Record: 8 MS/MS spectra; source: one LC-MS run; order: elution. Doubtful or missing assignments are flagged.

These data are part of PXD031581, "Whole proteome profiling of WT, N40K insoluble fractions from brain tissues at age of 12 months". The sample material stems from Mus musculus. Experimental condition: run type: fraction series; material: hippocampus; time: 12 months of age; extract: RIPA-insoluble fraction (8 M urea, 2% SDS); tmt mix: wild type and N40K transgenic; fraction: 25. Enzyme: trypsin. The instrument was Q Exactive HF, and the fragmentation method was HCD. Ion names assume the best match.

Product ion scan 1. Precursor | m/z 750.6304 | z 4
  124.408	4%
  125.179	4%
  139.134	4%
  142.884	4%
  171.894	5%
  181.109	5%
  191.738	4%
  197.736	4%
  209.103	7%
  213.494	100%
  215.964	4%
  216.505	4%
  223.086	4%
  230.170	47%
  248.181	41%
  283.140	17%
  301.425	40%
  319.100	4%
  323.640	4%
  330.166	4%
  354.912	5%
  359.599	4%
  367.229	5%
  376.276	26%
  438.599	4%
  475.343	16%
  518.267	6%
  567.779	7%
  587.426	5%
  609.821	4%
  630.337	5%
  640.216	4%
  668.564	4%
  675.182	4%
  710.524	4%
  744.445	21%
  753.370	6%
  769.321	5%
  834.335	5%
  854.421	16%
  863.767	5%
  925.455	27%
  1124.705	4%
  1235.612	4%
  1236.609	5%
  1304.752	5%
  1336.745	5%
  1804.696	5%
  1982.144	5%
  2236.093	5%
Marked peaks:
| m/z | ion |
|---|---|
| 230.170 | intact tag |
| 283.140 | int(PGQ) |
| 367.229 | b1 |
| 376.276 | y1 |
| 475.343 | y2 |
| 630.337 | int(PGQPLH) |
| 744.445 | y5 |
| 753.370 | b4 |
| 854.421 | b5 |
| 925.455 | b6 |
| 1236.609 | y10 |
Sequence: [TMT6plex]-HQEETAHAPGQPLHC[Carbamidomethyl]STGSPGDVK[TMT6plex] at M+1
Match confidence: 90%
Explained intensity: 36%
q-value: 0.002
Observed mass: 2998.492 Da (M+1 peak)
Order not fixed by the main ion series: Q2-E4, H7-H14, C15-S19, P20-D22

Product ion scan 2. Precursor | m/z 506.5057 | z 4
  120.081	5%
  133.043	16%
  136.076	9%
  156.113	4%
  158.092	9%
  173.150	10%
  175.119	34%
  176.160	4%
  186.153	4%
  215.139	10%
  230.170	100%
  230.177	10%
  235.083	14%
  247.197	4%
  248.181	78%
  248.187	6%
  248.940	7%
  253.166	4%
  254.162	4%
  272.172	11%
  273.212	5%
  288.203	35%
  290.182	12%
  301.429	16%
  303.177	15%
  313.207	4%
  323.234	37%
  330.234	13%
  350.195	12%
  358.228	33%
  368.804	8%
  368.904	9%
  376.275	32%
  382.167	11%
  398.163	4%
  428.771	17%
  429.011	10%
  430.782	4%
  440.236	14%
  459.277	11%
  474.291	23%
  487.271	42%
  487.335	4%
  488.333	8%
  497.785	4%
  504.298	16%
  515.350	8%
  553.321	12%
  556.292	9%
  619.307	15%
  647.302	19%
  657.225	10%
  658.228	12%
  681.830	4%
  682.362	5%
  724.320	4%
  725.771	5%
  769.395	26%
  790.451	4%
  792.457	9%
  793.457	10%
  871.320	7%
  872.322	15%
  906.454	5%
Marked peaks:
| m/z | ion |
|---|---|
| 133.043 | immonium C(cam) |
| 158.092 | y1-17 |
| 175.119 | y1 |
| 230.170 | intact tag |
| 303.177 | y2 |
| 330.234 | a1 |
| 358.228 | b1 |
| 440.236 | y3 |
| 459.277 | a2 |
| 487.271 | b2 |
| 553.321 | y4 |
| 619.307 | a3 |
| 647.302 | b3 |
| 682.362 | y5 |
| 769.395 | y6 |
| 906.454 | y7 |
Sequence: [TMT6plex]-QEC[Carbamidomethyl]LELNHSELHQR at M+1
Match confidence: 80%
Not ruled out: [TMT6plex]-QEC[Carbamidomethyl]LELN[Deamidated]HSELHQR (prob. 20%)
Protein: Calsyntenin-2 (Clstn2, Q9ER65)
Residues: 714-727
Organism: Mus musculus
Observed mass: 2021.994 Da (M+1 peak)

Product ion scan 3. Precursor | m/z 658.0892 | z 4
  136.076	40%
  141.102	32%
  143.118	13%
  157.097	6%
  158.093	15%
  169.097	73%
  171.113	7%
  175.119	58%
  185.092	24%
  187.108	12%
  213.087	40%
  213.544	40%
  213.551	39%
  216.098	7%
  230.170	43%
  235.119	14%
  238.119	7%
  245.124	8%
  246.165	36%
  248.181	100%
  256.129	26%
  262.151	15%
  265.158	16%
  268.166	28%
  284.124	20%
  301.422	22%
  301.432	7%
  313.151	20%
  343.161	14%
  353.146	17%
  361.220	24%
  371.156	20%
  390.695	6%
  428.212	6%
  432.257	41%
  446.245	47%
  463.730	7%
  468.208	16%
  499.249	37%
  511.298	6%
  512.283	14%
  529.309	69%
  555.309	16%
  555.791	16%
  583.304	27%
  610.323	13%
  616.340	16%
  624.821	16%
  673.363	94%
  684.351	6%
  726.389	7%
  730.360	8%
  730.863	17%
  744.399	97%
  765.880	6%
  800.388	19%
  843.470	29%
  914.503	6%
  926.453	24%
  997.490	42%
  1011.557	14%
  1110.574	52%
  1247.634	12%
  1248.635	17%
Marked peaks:
| m/z | ion |
|---|---|
| 141.102 | int(PA-28) |
| 143.118 | int(AV-28) |
| 157.097 | int(SP-28) |
| 158.093 | y1-17 |
| 169.097 | int(PA) |
| 171.113 | int(AV) |
| 175.119 | y1 |
| 185.092 | int(SP) |
| 187.108 | int(VS) |
| 213.087 | int(PD) |
| 216.098 | int(TN) |
| 230.170 | intact tag |
| 235.119 | int(HP) |
| 238.119 | int(ASP-18) |
| 245.124 | y2-17 |
| 256.129 | int(ASP) |
| 262.151 | y2 |
| 265.158 | y5^2 |
| 268.166 | int(PAV) |
| 284.124 | int(PDA) |
| 313.151 | int(AGSP) |
| 361.220 | y3 |
| 371.156 | int(PDAS) |
| 390.695 | b5-18^2 |
| 428.212 | b6^2 |
| 432.257 | y4 |
| 446.245 | b2 |
| 463.730 | b7^2 |
| 468.208 | int(PDASP) |
| 499.249 | b8^2 |
| 511.298 | y5-18 |
| 512.283 | y5-17 |
| 529.309 | y5 |
| 555.309 | a3 |
| 555.791 | b9^2 |
| 583.304 | b3 |
| 616.340 | y6 |
| 673.363 | y7 |
| 684.351 | b4 |
| 726.389 | y8-18 |
| 730.360 | b12^2 |
| 730.863 | b12^2 13C |
| 744.399 | y8 |
| 765.880 | b13^2 |
| 800.388 | b14-18^2 |
| 843.470 | y9 |
| 914.503 | y10 |
| 926.453 | b7 |
| 997.490 | b8 |
| 1011.557 | y11 |
| 1110.574 | b9 |
| 1247.634 | b10 |
| 1248.635 | b10 13C |
Sequence: [TMT6plex]-SEHTNGAALHPDASPAVAGSPAVSR at M+1
Match confidence: 99%
Explained intensity: 79%
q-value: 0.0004
Protein: Junctophilin-3 (Jph3, Q9ET77)
Residues: 169-193
Organism: Mus musculus
Observed mass: 2628.328 Da (M+1 peak)
Order not fixed by the main ion series: S1-E2, N5-G6, P11-D12

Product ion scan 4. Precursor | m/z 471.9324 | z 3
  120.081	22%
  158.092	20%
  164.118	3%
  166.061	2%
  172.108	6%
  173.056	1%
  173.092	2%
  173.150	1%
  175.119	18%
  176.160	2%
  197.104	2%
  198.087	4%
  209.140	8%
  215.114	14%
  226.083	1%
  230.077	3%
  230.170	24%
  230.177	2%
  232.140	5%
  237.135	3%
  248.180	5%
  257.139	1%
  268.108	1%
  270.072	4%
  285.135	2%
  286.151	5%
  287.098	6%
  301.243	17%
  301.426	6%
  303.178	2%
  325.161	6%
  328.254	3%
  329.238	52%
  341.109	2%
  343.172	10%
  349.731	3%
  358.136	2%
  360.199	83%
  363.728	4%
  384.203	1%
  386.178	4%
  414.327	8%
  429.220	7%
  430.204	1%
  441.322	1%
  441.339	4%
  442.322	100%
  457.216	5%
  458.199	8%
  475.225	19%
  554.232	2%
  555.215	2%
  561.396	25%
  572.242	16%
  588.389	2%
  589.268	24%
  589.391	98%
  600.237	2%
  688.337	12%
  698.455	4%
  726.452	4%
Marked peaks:
| m/z | ion |
|---|---|
| 120.081 | immonium F |
| 158.092 | y1-17 |
| 173.056 | int(N[Deamidated]G) |
| 175.119 | y1 |
| 209.140 | int(HV-28) |
| 215.114 | y2-17 |
| 230.077 | int(NN[Deamidated]) |
| 230.170 | intact tag |
| 232.140 | y2 |
| 237.135 | int(HV) |
| 257.139 | int(FH-28) |
| 285.135 | int(FH) |
| 286.151 | y3-17 |
| 287.098 | int(NN[Deamidated]G) |
| 301.243 | a1 |
| 303.178 | y3 |
| 329.238 | b1 |
| 343.172 | y4-17 |
| 358.136 | int(NN[Deamidated]GA) |
| 360.199 | y4 |
| 363.728 | b4^2 |
| 384.203 | int(FHV) |
| 414.327 | a2 |
| 442.322 | b2 |
| 458.199 | y5-17 |
| 475.225 | y5 |
| 561.396 | a3 |
| 572.242 | y6-17 |
| 589.268 | y6 |
| 589.391 | b3 |
| 688.337 | y7 |
| 698.455 | a4 |
| 726.452 | b4 |
Sequence: [TMT6plex]-VLFHVNN[Deamidated]GAGR
Match confidence: 99%
Explained intensity: 88%
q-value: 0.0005
Protein: Laminin subunit alpha-1 (Lama1, P19137)
Residues: 2957-2967
Organism: Mus musculus
Observed mass: 1412.775 Da
Order not fixed by the main ion series: none

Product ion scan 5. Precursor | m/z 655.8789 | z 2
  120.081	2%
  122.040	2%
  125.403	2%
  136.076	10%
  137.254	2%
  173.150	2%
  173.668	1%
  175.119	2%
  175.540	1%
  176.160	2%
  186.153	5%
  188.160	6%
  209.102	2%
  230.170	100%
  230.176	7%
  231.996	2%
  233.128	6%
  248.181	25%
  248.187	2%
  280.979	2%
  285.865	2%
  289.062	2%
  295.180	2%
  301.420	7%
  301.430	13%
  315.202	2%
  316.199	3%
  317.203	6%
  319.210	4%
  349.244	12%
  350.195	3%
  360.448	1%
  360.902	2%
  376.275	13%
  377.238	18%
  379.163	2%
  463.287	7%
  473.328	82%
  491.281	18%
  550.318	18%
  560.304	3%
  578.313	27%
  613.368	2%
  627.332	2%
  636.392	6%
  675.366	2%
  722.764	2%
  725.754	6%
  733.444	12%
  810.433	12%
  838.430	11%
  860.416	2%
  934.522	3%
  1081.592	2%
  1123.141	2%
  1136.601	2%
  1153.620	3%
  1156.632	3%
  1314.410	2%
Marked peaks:
| m/z | ion |
|---|---|
| 120.081 | immonium F |
| 136.076 | immonium Y |
| 230.170 | intact tag |
| 349.244 | a1 |
| 376.275 | y1 |
| 377.238 | b1 |
| 463.287 | a2 |
| 473.328 | y2 |
| 491.281 | b2 |
| 550.318 | a3 |
| 560.304 | b3-18 |
| 578.313 | b3 |
| 636.392 | y3 |
| 675.366 | b4 |
| 733.444 | y4 |
| 810.433 | a5 |
| 838.430 | b5 |
| 934.522 | y6 |
Sequence: [TMT6plex]-FNSPYPK[TMT6plex]
Match confidence: 99%
Explained intensity: 71%
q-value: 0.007
Protein: Myelin-associated glycoprotein (Mag, P20917)
Residues: 61-67
Organism: Mus musculus
Observed mass: 1309.743 Da
Order not fixed by the main ion series: none

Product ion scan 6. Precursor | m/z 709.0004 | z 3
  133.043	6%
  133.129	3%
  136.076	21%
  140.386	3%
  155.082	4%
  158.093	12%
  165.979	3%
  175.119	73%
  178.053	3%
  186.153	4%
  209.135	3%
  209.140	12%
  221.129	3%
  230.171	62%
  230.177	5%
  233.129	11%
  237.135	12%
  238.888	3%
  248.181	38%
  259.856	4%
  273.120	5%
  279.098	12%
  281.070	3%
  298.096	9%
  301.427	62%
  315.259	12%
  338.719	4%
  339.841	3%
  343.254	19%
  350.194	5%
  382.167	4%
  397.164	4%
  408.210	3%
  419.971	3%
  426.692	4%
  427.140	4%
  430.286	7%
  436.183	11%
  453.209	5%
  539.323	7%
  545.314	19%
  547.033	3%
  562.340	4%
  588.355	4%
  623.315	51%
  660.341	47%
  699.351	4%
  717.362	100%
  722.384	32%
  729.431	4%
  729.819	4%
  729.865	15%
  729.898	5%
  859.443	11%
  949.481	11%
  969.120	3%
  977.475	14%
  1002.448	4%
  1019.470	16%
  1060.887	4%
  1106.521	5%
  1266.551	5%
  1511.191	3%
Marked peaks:
| m/z | ion |
|---|---|
| 133.043 | immonium C(cam) |
| 136.076 | immonium Y |
| 155.082 | int(GP) |
| 158.093 | y1-17 |
| 175.119 | y1 |
| 209.140 | int(HV-28) |
| 230.171 | intact tag |
| 237.135 | int(HV) |
| 273.120 | y2-17 |
| 279.098 | int(YD) |
| 298.096 | int(C[Carbamidomethyl]H) |
| 315.259 | a1 |
| 343.254 | b1 |
| 397.164 | int(C[Carbamidomethyl]HV) |
| 427.140 | int(EC[Carbamidomethyl]H) |
| 430.286 | b2 |
| 436.183 | y3-17 |
| 453.209 | y3 |
| 545.314 | b3 |
| 623.315 | y5 |
| 660.341 | b4 |
| 699.351 | b5-18 |
| 717.362 | b5 |
| 722.384 | y6 |
| 859.443 | y7 |
| 949.481 | a7 |
| 977.475 | b7 |
| 1002.448 | y8-17 |
| 1019.470 | y8 |
| 1106.521 | b8 |
| 1266.551 | b9 |
Sequence: [TMT6plex]-ISDN[Deamidated]GPYEC[Carbamidomethyl]HVGIYDR
Match confidence: 99%
Explained intensity: 73%
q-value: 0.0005
Protein: Immunoglobulin superfamily member 21 (Igsf21, Q7TNR6)
Residues: 108-123
Organism: Mus musculus
Observed mass: 2123.979 Da
Order not fixed by the main ion series: P6-Y7, G12-I13, Y14-D15

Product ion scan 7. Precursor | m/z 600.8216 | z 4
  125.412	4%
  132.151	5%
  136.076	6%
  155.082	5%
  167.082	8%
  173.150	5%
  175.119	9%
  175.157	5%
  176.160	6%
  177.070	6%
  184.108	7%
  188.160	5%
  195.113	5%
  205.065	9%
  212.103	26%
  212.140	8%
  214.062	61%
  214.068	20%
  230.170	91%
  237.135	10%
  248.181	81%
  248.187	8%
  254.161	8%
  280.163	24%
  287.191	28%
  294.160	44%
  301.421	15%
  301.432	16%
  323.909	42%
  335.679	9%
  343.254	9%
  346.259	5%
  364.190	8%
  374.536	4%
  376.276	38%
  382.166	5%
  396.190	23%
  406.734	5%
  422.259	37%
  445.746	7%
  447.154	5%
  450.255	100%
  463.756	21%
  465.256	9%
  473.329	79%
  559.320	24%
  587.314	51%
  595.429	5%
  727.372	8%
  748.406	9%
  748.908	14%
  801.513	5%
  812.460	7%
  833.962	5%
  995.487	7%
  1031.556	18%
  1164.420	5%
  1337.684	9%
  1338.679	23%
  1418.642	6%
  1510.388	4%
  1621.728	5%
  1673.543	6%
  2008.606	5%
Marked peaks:
| m/z | ion |
|---|---|
| 136.076 | immonium Y |
| 230.170 | intact tag |
| 287.191 | b1 |
| 294.160 | b3^2 |
| 376.276 | y1 |
| 396.190 | b5^2 |
| 422.259 | a2 |
| 450.255 | b2 |
| 465.256 | int(PNPR) |
| 473.329 | y2 |
| 559.320 | a3 |
| 587.314 | b3 |
| 727.372 | b5-64 |
| 748.406 | y11^2 |
| 748.908 | y11^2 13C |
| 1031.556 | y7 |
Sequence: [TMT6plex]-GYHM[Oxidation]GLPNPRPGMC[Carbamidomethyl]LPK[TMT6plex] at M+1
Match confidence: 98%
Explained intensity: 51%
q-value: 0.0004
Protein: Semaphorin-7A (Sema7a, Q9QUR8)
Residues: 351-367
Organism: Mus musculus
Observed mass: 2399.257 Da (M+1 peak)
Order not fixed by the main ion series: M4-G5, P7-R10, P11-L15

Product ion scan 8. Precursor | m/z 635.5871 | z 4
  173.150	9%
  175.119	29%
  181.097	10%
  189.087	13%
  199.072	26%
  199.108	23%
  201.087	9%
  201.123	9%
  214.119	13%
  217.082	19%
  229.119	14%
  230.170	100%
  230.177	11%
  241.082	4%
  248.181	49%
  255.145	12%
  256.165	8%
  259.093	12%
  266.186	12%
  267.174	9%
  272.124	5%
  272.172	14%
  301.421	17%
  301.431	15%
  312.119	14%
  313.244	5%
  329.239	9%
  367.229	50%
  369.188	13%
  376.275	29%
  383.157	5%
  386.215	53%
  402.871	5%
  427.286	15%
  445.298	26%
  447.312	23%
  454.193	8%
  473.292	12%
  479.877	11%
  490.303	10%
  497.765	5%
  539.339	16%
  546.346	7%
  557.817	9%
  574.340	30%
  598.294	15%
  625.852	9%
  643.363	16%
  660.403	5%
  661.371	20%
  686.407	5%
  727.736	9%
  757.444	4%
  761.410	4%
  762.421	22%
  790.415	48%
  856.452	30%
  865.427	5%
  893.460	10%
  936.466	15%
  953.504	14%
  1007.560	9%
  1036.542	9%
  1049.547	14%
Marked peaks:
| m/z | ion |
|---|---|
| 175.119 | y1 |
| 214.119 | int(AAA) |
| 230.170 | intact tag |
| 255.145 | y2-17 |
| 256.165 | int(AAI) |
| 272.124 | int(EAA) |
| 272.172 | y2 |
| 369.188 | y3-17 |
| 386.215 | y3 |
| 427.286 | b2-18 |
| 445.298 | b2 |
| 546.346 | a3 |
| 574.340 | b3 |
| 598.294 | y5 |
| 625.852 | y11^2 |
| 643.363 | b4-18 |
| 661.371 | b4 |
| 761.410 | y14^2 |
| 762.421 | a5 |
| 790.415 | b5 |
| 865.427 | y7-17 |
| 936.466 | y8-17 |
| 1049.547 | y9-17 |
Sequence: K[TMT6plex]SESEVEEAAAIIAQRPDNPR
Match confidence: 75%
Not ruled out: [TMT6plex]-KSESEVEEAAAIIAQRPDNPR (prob. 25%)
Protein: Drebrin (Dbn1, Q9QXS6)
Residues: 271-291
Organism: Mus musculus
Observed mass: 2538.319 Da